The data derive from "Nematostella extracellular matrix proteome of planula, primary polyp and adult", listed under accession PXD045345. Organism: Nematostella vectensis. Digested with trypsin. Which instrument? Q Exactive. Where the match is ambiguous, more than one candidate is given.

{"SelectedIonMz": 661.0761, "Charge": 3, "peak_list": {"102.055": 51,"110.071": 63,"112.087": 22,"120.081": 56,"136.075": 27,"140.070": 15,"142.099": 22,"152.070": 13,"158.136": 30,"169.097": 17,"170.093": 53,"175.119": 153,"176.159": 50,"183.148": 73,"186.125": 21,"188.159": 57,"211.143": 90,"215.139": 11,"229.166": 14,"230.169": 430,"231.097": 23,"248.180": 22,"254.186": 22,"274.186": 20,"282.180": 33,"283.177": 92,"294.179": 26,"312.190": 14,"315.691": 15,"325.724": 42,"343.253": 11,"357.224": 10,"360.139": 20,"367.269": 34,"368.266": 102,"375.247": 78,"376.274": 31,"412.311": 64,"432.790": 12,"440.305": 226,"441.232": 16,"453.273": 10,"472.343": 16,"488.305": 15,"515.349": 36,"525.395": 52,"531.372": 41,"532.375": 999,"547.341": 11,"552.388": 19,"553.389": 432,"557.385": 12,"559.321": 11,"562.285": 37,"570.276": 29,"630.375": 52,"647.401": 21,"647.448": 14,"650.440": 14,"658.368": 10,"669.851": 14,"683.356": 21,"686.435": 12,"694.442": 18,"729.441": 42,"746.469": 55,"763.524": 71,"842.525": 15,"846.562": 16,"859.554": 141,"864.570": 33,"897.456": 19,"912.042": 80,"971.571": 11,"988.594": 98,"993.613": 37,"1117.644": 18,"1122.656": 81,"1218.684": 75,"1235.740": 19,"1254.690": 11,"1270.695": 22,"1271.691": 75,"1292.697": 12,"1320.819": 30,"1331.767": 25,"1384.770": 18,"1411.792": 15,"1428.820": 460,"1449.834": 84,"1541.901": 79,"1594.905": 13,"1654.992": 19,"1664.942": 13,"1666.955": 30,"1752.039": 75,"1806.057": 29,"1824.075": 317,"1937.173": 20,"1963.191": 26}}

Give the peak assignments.
532.375 (y2) | 1428.820 (y10) | 553.389 (b3) | 230.169 (whole tag) | 440.305 (b2) | 175.119 (y1) | 859.554 (y5) | 988.594 (y6) | 211.143 (int(LP)) | 1449.834 (b11) | 1122.656 (b8) | 1541.901 (y11) | 1218.684 (y8) | 183.148 (int(LP-CO)) | 763.524 (b5) | 412.311 (a2) | 746.469 (y4) | 525.395 (a3) | 630.375 (y3-NH3) | 102.055 (immonium E) | 729.441 (y4-NH3) | 993.613 (b7) | 515.349 (y2-NH3) | 864.570 (b6) | 570.276 (int(PITEE)) | 294.179 (int(PIT-H2O)) | 1331.767 (y9) | 231.097 (int(TE)) | 112.087 (immonium R-NH3) | 647.401 (y3) | 683.356 (int(PITEEI)) | 360.139 (int(TEE)) | 1235.740 (b9) | 1654.992 (y12) | 1117.644 (y7) | 846.562 (b6-H2O) | 441.232 (int(PITE)) | 1411.792 (y10-NH3) | 315.691 (y3-NH3++) | 842.525 (y5-NH3) | 650.440 (b4) | 312.190 (int(PIT)) | 971.571 (y6-NH3) | 559.321 (y7++) | 215.139 (int(IT))

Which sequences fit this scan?
(+229.16)-PLLPITEEIVDK(+229.16)R (0.99)

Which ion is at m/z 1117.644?
The peak at m/z 1117.644 comes from y7, that is, the last 7 residues (EEIVDKR), charge 1+.